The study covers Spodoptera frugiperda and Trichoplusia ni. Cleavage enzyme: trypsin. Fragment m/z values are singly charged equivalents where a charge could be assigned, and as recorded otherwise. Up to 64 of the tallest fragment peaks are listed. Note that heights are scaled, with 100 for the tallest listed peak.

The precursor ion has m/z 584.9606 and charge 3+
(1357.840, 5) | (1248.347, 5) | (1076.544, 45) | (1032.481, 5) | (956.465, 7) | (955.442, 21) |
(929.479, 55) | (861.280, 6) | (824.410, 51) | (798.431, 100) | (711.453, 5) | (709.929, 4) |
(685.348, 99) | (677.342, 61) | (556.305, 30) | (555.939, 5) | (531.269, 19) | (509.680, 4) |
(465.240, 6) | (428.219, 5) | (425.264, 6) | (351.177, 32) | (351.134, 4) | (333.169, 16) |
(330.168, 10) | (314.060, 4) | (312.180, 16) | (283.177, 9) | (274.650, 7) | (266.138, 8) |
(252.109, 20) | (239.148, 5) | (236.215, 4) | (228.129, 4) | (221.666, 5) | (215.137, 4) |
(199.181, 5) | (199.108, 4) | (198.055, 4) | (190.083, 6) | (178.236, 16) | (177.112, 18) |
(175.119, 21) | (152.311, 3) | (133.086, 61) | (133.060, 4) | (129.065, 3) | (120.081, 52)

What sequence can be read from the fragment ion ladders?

The precursor's neutral mass is 1751.860 Da, given m/z 584.9606 and charge 3+.

With water plus a proton (19.018) as the starting point, the y ladder from the C-terminus reads:
y1 175.119: +156.101 = R
y2 312.180: +137.061 = H
y3 425.264: +113.084 = L/I
y4 556.305: +131.041 = M
y5 685.348: +129.043 = E
y6 798.431: +113.083 = L/I
y7 929.479: +131.048 = M
y8 1076.544: +147.065 = F
Subtract the last y ion from the whole peptide (MH+): 676.32 = residues left unassigned

Series: b; read from: N-terminus; start: a proton (1.007):
b2 252.109: +251.102 = possibly H + N (order not shown)
b3 351.177: +99.068 = V
b(n) 677.342: +326.165 = residues left unassigned
b(n) 824.410: +147.068 = F
b(n) 955.442: +131.032 = M

Sequence with mass gaps: [251.102]V[326.165]FMLEMLHR. Leu and Ile weigh the same, so both are written L.

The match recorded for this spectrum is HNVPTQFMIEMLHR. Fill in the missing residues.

HN weighs 251.102, for the gap of 251.102.
PTQ weighs 326.159, for the gap of 326.165.
Its calculated mass is 1751.860 Da, and the precursor gives 1751.860.

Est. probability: 99%
Interpreted peaks:
| m/z | ion |
|---|---|
| 120.081 | Imm-F |
| 175.119 | y1+ |
| 199.108 | internal PT |
| 252.109 | b2+ |
| 266.138 | b5-H2O++ |
| 312.180 | y2+ |
| 330.168 | b6-H2O++ |
| 333.169 | b3-H2O+ |
| 351.177 | b3+ |
| 425.264 | y3+ |
| 465.240 | y7++ |
| 531.269 | b5-H2O+ |
| 556.305 | y4+ |
| 677.342 | b6+ |
| 685.348 | y5+ |
| 798.431 | y6+ |
| 824.410 | b7+ |
| 929.479 | y7+ |
| 955.442 | b8+ |
| 1076.544 | y8+ |